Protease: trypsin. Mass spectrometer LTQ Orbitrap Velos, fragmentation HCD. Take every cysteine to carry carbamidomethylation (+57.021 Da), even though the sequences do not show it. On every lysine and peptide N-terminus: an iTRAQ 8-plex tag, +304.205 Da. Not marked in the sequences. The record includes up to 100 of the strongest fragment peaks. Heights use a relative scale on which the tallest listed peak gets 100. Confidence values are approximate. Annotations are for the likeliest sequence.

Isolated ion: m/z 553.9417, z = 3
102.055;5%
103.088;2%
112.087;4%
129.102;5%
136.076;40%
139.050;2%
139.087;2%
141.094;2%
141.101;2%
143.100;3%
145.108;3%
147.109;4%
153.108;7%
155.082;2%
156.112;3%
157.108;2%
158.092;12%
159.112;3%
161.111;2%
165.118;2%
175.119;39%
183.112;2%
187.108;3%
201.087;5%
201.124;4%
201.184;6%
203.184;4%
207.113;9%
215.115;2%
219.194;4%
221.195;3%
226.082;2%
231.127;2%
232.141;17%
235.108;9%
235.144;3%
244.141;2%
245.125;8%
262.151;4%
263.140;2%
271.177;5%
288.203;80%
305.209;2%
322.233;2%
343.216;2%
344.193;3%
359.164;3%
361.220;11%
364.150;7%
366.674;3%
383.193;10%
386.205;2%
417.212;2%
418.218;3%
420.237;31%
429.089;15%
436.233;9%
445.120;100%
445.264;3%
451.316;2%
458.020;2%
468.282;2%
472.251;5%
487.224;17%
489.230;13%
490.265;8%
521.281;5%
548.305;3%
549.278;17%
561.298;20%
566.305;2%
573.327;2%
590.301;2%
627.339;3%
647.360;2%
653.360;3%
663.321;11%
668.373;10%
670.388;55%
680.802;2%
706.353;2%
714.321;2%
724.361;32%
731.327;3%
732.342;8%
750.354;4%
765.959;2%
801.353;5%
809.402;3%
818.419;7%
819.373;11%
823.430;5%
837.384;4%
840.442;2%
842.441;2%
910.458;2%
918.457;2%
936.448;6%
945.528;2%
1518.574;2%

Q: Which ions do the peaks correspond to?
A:
* 175.119 = y1 +R
* 262.151 = y2 +S
* 361.220 = y3 +V
* 490.265 = y4 +E
* 561.298 = y5 +A
* 724.361 = y6 +Y
* 823.430 = y7 +V
* 910.458 = y8 +S
* 420.237 = b1 +D
* 549.278 = b2 +E
* 663.321 = b3 +N
* 750.354 = b4 +S
* 837.384 = b5 +S
* 936.448 = b6 +V
* 157.108 = y1-H2O
* 158.092 = y1-NH3
* 244.141 = y2-H2O
* 245.125 = y2-NH3
* 343.216 = y3-H2O
* 344.193 = y3-NH3
* 472.251 = y4-H2O
* 706.353 = y6-H2O
* 732.342 = b4-H2O
* 819.373 = b5-H2O
* 918.457 = b6-H2O
* 521.281 = a2
* 809.402 = a5
* 364.150 = int YAE
* 102.055 = Imm-E
* 112.087 = Imm-R-NH3
* 136.076 = Imm-Y
* 305.209 = tag ion

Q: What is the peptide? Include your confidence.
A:
#1 DENSSVYAEVSR [99%]